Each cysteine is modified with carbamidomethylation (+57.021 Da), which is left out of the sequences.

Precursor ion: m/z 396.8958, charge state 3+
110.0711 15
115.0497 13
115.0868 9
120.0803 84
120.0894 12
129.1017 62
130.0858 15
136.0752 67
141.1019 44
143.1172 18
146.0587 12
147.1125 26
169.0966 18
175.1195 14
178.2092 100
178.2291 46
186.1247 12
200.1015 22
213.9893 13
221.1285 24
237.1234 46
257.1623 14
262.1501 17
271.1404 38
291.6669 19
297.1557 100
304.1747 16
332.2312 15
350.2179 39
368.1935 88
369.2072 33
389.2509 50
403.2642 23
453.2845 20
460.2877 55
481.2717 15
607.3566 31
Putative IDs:
  PAQALTFAK[GG]K (99%)
PTMs: a diglycine remnant of ubiquitin on K9
Error: -0.6 ppm
Matched intensity: 54%
Peak labels: 120.0803: F immonium | 129.1017: y1-H2O | 130.0858: y1-NH3 | 141.1019: a2 | 147.1125: y1 | 169.0966: b2 | 200.1015: int AQ | 271.1404: int AQA | 297.1557: b3 | 368.1935: b4 | 389.2509: y2 | 453.2845: a5 | 460.2877: y3 | 481.2717: b5 | 607.3566: y4

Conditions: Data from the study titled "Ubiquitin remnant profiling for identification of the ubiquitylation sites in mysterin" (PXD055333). Organism: Homo sapiens. The sample: strain: HEK293T; material: cells; genotype: mysterin RING finger mutant (H4014N) overexpression; extract: K-ε-GG ubiquitin remnant peptide enrichment. Proteins were digested with trypsin. Acquisition details: instrument Orbitrap Fusion Lumos, fragmentation HCD.